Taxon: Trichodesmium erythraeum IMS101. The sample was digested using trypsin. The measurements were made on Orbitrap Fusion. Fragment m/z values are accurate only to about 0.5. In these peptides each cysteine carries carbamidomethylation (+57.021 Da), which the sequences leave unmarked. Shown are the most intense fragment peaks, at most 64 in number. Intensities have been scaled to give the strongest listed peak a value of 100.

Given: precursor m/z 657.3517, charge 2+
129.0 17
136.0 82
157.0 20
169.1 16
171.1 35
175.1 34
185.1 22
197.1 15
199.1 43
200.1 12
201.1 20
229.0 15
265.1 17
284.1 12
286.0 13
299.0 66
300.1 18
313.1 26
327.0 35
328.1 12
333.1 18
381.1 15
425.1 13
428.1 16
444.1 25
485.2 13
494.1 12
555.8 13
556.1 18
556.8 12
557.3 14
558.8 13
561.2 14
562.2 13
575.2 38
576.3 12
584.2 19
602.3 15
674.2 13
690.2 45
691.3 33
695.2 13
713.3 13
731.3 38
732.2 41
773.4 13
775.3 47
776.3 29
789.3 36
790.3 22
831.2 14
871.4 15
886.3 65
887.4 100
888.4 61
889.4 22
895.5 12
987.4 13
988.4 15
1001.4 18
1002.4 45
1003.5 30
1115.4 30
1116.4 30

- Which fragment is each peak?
  175.1,y1+
333.1,y3+
584.2,y5+
731.3,y6+
887.4,y8+
444.1,y8++
1002.4,y9+
1115.4,y10+
199.1,b2+
157.0,y1-H2O+
171.1,a2+
284.1,a3+
888.4,y8+ isotope
1003.5,y9+ isotope

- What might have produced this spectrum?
  VVLDGVFNHASR [0.99]

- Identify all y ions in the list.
  y1, y3, y5, y6, y8, y9 and y10.